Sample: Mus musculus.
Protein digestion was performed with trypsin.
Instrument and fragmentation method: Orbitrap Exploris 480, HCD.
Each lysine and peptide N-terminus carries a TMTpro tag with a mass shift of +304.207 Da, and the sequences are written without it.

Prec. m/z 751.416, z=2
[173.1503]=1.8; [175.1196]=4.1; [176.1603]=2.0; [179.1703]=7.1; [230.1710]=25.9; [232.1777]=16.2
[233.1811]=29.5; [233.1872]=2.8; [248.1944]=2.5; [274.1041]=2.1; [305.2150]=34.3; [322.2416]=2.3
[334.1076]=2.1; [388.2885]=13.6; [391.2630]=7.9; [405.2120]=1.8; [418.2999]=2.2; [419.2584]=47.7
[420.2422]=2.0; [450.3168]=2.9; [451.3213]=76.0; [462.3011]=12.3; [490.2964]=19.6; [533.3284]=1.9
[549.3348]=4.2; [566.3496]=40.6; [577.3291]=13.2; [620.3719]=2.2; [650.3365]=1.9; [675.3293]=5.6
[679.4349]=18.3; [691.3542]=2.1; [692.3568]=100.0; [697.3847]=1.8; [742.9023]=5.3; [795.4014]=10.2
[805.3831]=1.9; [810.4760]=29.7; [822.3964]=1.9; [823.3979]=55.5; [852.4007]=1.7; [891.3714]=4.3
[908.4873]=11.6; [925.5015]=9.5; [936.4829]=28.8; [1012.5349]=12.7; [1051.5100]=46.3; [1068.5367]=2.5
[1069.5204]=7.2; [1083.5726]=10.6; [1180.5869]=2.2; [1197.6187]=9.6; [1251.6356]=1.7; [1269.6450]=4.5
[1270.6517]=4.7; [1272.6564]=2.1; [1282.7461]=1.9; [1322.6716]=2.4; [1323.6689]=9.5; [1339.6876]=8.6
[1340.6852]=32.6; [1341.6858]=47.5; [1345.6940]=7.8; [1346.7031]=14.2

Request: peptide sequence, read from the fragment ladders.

The precursor m/z of 751.416 at charge 2+ translates to a neutral mass of 1500.817 Da.

y ladder, read from the C-terminal end, beginning with water plus a proton (19.018):
y1 451.3213: +432.3035 = K(+304.21)
y2 566.3496: +115.0283 = D
y3 679.4349: +113.0853 = L/I
y4 810.4760: +131.0411 = M
y5 925.5015: +115.0255 = D
y6 1012.5349: +87.0334 = S
y7 1083.5726: +71.0377 = A
Taking the last y ion from MH+ leaves 418.25 = N with the terminal +304.21

The b-ion series, read from the N-terminus, with a start of 1.007 (one proton):
b1 419.2584: +418.2511 = N with the terminal +304.21
b2 490.2964: +71.0380 = A
b3 577.3291: +87.0327 = S
b4 692.3568: +115.0277 = D
b5 823.3979: +131.0411 = M
b6 936.4829: +113.0850 = L/I
b7 1051.5100: +115.0271 = D
MH+ minus water minus the last b ion: 432.30 = K(+304.21)

Peptide matched to the spectrum: NASDMIDK, computed mass 1500.810 Da. The steps do not tell L from I, so the letters chosen there are not shown by the ladders.

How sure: 99%
Interpreted peaks:
274.1041	int ASD
305.2150	cleaved tag
334.1076	int SDM
391.2630	a1
419.2584	b1
451.3213	y1
462.3011	a2
490.2964	b2
549.3348	a3
566.3496	y2
577.3291	b3
675.3293	b4-NH3
679.4349	y3
692.3568	b4
742.9023	precursor-NH3++
795.4014	a5
805.3831	b5-H2O
810.4760	y4
823.3979	b5
908.4873	a6
925.5015	y5
936.4829	b6
1012.5349	y6
1051.5100	b7
1083.5726	y7